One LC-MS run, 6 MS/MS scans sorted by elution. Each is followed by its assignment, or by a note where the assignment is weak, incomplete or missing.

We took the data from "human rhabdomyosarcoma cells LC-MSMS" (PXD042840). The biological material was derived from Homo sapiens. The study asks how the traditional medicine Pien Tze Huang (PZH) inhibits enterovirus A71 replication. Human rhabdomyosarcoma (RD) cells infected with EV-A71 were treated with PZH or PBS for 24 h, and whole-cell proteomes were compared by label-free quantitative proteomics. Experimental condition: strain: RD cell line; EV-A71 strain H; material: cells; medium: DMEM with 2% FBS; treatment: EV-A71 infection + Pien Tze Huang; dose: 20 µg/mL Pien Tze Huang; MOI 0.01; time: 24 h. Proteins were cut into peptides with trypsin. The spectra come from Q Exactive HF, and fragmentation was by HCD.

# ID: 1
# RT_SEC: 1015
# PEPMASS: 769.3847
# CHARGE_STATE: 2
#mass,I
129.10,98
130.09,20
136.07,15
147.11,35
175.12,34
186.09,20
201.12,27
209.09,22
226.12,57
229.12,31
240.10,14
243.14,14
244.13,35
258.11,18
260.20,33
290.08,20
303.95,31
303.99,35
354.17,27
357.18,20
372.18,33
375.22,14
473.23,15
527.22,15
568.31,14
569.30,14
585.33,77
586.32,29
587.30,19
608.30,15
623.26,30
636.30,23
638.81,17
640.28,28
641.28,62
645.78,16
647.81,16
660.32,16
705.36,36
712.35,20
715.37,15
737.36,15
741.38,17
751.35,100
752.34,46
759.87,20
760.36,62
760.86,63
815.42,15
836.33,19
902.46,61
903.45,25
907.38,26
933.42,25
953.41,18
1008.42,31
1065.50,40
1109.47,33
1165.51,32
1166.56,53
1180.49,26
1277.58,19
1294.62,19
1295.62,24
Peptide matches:
1. N[+0.9840]KQTYSTEPNNLK (98%)
Fragment assignments: 129.10 y1-H2O, 130.09 y1-NH3, 136.07 Y immonium, 147.11 y1, 226.12 b2-H2O, 244.13 b2, 260.20 y2, 354.17 b3-H2O, 372.18 b3, 473.23 b4, 568.31 y5-NH3, 585.33 y5, 608.30 a5, 636.30 b5, 638.81 y11-H2O++, 647.81 y11++, 760.36 precursor-H2O++, 760.86 precursor-NH3++, 815.42 y7, 902.46 y8, 953.41 b8, 1065.50 y9, 1166.56 y10, 1277.58 y11-NH3, 1294.62 y11, 1295.62 y11 iso1

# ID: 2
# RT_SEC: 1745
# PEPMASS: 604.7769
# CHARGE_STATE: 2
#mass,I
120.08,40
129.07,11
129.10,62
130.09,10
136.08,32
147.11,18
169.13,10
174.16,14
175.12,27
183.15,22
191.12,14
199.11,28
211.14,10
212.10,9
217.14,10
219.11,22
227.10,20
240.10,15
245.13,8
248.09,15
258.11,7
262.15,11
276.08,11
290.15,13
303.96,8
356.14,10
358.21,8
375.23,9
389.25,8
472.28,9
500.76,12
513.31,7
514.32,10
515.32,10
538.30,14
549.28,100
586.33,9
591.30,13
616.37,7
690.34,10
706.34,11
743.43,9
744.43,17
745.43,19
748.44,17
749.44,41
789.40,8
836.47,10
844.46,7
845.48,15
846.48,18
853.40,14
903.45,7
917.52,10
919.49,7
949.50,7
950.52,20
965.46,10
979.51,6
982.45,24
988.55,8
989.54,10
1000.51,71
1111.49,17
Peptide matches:
1. PEEFDSDTLR (99%)
Fragment assignments: 120.08 F immonium, 175.12 y1, 199.11 a2, 227.10 b2, 356.14 b3, 389.25 y3, 591.30 y5, 706.34 y6, 853.40 y7, 982.45 y8, 1111.49 y9

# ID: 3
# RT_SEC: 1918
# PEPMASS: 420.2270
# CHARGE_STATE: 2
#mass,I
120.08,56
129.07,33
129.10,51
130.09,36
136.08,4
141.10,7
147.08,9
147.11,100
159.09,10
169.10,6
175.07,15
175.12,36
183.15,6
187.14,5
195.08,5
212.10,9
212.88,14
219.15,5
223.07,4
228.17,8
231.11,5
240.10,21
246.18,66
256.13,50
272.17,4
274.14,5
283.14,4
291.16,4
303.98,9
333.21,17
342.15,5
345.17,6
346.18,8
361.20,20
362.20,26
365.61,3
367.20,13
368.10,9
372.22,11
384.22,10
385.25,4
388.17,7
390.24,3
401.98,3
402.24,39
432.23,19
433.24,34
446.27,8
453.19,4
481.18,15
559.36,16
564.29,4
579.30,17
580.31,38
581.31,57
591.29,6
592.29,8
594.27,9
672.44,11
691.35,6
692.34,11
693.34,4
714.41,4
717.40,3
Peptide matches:
1. C[+39.9949]SHLLVK (30%)
2. other (70%)
Fragment assignments: 129.10 y1-H2O, 130.09 y1-NH3, 147.11 y1, 228.17 y2-H2O, 246.18 y2, 368.10 b3, 453.19 a4, 481.18 b4, 594.27 b5, 693.34 b6

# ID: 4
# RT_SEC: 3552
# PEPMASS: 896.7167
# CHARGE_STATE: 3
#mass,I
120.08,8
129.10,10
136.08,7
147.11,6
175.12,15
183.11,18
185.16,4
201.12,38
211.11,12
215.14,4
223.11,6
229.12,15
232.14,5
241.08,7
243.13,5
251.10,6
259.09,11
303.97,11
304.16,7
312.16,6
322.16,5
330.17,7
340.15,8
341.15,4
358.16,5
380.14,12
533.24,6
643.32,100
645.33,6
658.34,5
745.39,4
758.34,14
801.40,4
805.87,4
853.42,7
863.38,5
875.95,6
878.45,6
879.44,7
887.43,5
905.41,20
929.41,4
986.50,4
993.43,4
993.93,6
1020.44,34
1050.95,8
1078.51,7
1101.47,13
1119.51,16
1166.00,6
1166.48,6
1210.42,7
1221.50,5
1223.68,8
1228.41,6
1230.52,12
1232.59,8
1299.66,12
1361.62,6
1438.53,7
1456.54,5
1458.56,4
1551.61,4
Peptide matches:
1. EVEETDEMDQVELVDFDPNQER plus a sodium ion in place of a proton (+21.982 Da), site not determined (90%)
Fragment assignments: 120.08 F immonium, 175.12 y1, 201.12 a2, 211.11 b2-H2O, 215.14 internal-EL-CO, 229.12 b2, 241.08 internal-EE-H2O, 243.13 internal-EL, 259.09 internal-EE, 304.16 y2, 322.16 y5++, 330.17 a3, 340.15 b3-H2O, 358.16 b3, 643.32 y5, 758.34 y6, 863.38 y14++, 905.41 y7, 993.43 y16++, 993.93 y16++ iso1, 1020.44 y8, 1050.95 y17++, 1101.47 y18++, 1119.51 y9, 1210.42 b10-H2O, 1221.50 y20-H2O++, 1228.41 b10, 1230.52 y20++, 1232.59 y10, 1361.62 y11, 1438.53 b12-H2O, 1456.54 b12, 1551.61 b13-H2O

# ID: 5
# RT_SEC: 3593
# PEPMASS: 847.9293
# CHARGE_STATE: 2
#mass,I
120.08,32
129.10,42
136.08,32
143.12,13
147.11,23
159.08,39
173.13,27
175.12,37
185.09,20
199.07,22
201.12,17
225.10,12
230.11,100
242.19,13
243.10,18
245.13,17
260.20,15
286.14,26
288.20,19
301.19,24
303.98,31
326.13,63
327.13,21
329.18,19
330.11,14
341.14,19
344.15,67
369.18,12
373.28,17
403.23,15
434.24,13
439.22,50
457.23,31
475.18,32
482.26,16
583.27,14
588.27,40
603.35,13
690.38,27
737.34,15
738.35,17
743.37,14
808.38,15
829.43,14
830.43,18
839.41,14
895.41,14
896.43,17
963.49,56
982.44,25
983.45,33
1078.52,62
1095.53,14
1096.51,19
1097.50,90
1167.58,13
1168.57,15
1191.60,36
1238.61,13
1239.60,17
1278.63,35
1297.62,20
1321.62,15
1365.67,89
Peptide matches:
1. SAAVSSLDC[+57.0215]LSSIVER with an M+1 precursor (99%)
Fragment assignments: 159.08 b2, 175.12 y1, 230.11 b3, 301.19 a4, 329.18 b4, 403.23 y3, 603.35 y5, 690.38 y6, 963.49 y8, 1078.52 y9, 1191.60 y10, 1278.63 y11, 1365.67 y12

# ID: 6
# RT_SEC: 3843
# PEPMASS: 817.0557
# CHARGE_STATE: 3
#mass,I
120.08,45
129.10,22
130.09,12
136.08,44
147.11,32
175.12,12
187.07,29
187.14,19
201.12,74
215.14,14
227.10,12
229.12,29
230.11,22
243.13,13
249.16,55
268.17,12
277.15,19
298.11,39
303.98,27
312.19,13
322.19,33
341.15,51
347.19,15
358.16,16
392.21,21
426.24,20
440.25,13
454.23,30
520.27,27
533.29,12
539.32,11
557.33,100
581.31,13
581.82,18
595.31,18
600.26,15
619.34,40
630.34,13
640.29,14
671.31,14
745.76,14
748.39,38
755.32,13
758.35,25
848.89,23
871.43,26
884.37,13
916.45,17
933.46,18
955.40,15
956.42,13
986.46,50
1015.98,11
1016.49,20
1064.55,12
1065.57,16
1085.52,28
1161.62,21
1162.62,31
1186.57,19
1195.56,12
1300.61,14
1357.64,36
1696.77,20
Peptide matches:
1. DAIPENLPPLTADFAEDKDVC[+47.9847]K (40%)
2. other (60%)
Fragment assignments: 120.08 F immonium, 129.10 y1-H2O, 130.09 y1-NH3, 147.11 y1, 187.07 b2, 298.11 y2, 640.29 b6, 755.32 y6, 848.89 y15++, 884.37 y7, 955.40 y8, 1161.62 b11, 1696.77 y15